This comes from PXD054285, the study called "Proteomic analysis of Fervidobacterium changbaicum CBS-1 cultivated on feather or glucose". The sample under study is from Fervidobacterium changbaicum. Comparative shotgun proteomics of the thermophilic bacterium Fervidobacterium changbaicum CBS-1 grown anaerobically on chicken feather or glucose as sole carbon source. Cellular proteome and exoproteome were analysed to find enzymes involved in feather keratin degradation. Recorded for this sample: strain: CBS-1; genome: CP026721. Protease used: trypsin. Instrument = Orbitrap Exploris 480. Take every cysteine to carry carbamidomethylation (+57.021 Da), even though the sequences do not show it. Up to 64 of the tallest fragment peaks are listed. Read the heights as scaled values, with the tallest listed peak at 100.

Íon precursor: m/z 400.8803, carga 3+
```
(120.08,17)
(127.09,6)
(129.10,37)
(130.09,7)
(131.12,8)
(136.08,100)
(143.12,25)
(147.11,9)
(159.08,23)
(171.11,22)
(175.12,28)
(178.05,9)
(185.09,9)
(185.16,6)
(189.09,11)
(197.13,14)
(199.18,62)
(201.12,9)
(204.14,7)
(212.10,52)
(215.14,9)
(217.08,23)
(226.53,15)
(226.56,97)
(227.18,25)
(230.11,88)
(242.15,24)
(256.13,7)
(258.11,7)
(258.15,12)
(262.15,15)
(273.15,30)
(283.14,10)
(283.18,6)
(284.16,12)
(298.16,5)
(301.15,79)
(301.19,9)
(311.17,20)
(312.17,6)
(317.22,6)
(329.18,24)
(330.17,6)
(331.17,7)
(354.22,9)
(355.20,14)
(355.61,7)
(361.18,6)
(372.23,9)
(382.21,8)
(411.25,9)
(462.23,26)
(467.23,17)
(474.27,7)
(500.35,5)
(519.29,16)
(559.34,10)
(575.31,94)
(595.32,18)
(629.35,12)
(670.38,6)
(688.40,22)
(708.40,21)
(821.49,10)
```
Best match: YSELLKYER - 95%
Molecular formula: C55H85N13O17; Calculated monoisotopic mass: 1199.6186 Da; Mass error: +0.4 ppm; Cleavages seen: 6 of 8; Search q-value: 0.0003; Protein match: Glycoside hydrolase family 65 protein (CBS1_05475, A0AAE5XAZ7); Position in protein: 82-90; Protein's organism: Fervidobacterium changbaicum; Observed mass: 1199.619 Da; Peptide ends: one end was not made by the enzyme; Order not shown by the fragments: S2-E3, Y7-E8
Matched peaks:
175.12	y(1)
467.23	y(3)
595.32	y(4)
298.16	y(4) 2+
708.40	y(5)
821.49	y(6)
411.25	y(6) 2+
519.29	y(8) 2+
136.08	imm. Y